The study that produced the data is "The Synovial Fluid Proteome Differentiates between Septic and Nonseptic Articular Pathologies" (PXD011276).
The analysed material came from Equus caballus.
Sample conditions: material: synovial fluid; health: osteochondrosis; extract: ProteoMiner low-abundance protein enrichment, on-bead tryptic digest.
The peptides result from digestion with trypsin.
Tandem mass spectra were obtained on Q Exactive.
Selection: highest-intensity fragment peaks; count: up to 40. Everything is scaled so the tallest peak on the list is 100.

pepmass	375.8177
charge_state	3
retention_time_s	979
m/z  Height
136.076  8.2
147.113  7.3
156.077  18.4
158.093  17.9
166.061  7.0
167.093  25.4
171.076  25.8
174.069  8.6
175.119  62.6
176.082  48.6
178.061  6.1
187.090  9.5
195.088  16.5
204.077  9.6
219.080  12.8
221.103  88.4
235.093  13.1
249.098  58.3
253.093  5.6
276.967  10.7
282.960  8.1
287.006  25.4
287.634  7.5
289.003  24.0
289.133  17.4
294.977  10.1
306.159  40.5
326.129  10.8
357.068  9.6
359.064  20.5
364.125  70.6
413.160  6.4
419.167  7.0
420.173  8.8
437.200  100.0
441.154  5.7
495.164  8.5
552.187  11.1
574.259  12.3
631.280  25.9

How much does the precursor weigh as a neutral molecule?
1124.431 Da, obtained as 3 × (m/z − 1.00728).

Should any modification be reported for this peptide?
Yes. What should be reported: cyclisation to pyroglutamate on the N-terminus.

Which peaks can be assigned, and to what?
158.093: y1-NH3+, 167.093: int(GH-CO), 175.119: y1+, 195.088: int(GH), 221.103: a2+, 249.098: b2+, 253.093: int(HD), 287.634: y4++, 289.133: y2-NH3+, 306.159: y2+, 326.129: int(MGH), 364.125: b3+, 420.173: y3-NH3+, 437.200: y3+, 441.154: int(HDMG), 495.164: b4+, 552.187: b5+, 574.259: y4+, 631.280: y5+

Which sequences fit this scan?
[Gln->pyro-Glu]-QHDMGHMMR
Probability correct: 0.99

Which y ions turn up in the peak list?
y1, y2, y3, y4 and y5.

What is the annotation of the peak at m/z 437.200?
The annotation at m/z 437.200 is y3+, which stands for the last 3 residues (MMR), charge 1+.